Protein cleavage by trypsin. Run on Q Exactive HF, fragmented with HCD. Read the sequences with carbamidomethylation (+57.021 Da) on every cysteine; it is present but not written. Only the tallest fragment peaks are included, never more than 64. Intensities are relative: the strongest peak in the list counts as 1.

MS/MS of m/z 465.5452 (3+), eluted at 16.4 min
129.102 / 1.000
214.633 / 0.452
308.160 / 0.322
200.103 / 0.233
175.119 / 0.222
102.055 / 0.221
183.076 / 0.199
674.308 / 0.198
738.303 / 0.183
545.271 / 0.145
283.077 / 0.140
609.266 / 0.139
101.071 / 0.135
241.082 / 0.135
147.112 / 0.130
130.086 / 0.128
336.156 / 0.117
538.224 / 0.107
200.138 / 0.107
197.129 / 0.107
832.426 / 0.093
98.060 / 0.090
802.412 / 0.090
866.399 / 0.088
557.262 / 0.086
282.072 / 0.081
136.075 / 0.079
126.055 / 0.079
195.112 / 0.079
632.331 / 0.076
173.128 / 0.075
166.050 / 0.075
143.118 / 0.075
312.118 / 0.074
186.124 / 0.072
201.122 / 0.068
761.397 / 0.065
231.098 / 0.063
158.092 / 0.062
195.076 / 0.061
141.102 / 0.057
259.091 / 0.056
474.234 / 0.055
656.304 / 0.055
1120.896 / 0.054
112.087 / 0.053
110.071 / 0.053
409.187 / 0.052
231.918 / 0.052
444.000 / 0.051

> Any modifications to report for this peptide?
Yes, it has oxidation on M10.

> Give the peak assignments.
101.071 → Q immonium
102.055 → E immonium
112.087 → R-NH3 immonium
158.092 → y1-NH3
175.119 → y1
183.076 → b2-NH3
200.103 → b2
312.118 → b3-NH3
409.187 → y3
474.234 → y4-CH4SO
538.224 → y4
545.271 → y5-CH4SO
609.266 → y5
674.308 → y6-CH4SO
738.303 → y6
866.399 → y7

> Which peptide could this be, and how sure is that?
AQEEAKEAEM[+15.9949]SR (confidence 0.99)

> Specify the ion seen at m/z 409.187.
mz=409.187; ion=y3; description=the last 3 residues (MSR), charge 1+

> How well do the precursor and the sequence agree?
Referenced to the computed m/z of 465.5454, the error is -0.4 ppm.

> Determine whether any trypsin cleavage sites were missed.
1, after K6.